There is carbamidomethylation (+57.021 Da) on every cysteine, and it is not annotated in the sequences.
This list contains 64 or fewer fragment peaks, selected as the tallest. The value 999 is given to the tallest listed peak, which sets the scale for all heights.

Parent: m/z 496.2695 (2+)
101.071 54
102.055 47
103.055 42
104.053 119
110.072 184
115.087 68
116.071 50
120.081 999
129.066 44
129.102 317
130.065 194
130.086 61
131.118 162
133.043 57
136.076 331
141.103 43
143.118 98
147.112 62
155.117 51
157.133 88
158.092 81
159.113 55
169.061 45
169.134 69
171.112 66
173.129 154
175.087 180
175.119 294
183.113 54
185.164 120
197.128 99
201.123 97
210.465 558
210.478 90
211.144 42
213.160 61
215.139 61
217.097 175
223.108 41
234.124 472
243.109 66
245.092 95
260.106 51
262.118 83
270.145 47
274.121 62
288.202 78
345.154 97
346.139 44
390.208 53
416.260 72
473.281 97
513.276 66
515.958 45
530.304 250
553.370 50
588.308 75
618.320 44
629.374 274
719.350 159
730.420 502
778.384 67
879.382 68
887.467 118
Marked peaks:
175.119	y1 +R
288.202	y2 +I
416.260	y3 +Q
530.304	y4 +N
629.374	y5 +V
730.420	y6 +T
262.118	b2 +NF
158.092	y1-NH3
513.276	y4-NH3
245.092	b2-NH3
345.154	b3-H2O
346.139	b3-NH3
234.124	a2
173.129	internal-TV-CO
183.113	internal-TV-H2O
201.123	internal-TV
243.109	internal-NQ
101.071	imm(Q)
120.081	imm(F)
What it could be:
  NFTVNQIR (confidence 0.99)
Modified residues: none | Molecular formula: C43H70N14O13 | Monoisotopic mass: 990.5247 Da | Error: -0.2 ppm | Share of listed intensity explained: 45% | Backbone bonds with an ion: 6 of 7 | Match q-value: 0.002 | Cleavage: one end was not made by the enzyme | Residues the ladder does not order: N1-F2

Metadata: Sample: Macrostomum lignano. Conditions of this sample: strain: DV1. Proteolytic enzyme: trypsin. The measurements used Q Exactive as the mass spectrometer and HCD for fragmentation.